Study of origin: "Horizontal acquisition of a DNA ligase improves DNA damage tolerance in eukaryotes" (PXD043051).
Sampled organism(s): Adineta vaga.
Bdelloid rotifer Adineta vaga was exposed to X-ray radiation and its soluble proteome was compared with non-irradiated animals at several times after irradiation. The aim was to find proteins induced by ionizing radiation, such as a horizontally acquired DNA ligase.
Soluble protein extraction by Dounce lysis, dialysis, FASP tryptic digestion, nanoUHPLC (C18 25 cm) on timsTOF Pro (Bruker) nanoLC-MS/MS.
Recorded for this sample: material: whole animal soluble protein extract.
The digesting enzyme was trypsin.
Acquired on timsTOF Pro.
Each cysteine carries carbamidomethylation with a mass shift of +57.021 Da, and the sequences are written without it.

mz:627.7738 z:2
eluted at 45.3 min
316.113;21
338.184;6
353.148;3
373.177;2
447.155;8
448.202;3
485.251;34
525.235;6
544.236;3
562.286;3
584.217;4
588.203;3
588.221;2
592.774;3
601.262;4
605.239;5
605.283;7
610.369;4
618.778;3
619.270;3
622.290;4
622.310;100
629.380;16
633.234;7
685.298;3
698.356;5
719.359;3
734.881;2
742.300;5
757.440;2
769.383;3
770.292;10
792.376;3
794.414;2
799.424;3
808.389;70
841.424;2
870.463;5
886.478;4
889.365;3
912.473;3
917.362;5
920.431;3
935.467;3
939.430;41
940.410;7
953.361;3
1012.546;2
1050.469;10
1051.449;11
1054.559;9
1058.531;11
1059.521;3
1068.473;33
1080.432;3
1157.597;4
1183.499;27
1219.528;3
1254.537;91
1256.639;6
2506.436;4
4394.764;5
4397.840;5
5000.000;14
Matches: {"ADEMWHFYR": "99%"}
Modified residues: none
Molecular formula: C58H75N15O15S
Mass error: +3.4 ppm
Backbone bonds with an ion: 8 of 8
Protein match: DUF985 domain-containing protein (XAT740_LOCUS16857, A0A814M4Y2)
Protein positions: 72-80
Neutral mass: 1253.533 Da
Annotation:
316.11: b3
338.18: y2
447.16: b4
485.25: y3
605.24: a5
605.28: y4-NH3
622.31: y4
633.23: b5
742.30: a6
770.29: b6
808.39: y5
889.37: a7
917.36: b7
939.43: y6
1050.47: y7-H2O
1051.45: y7-NH3
1068.47: y7
1080.43: b8
1183.50: y8
1254.54: precursor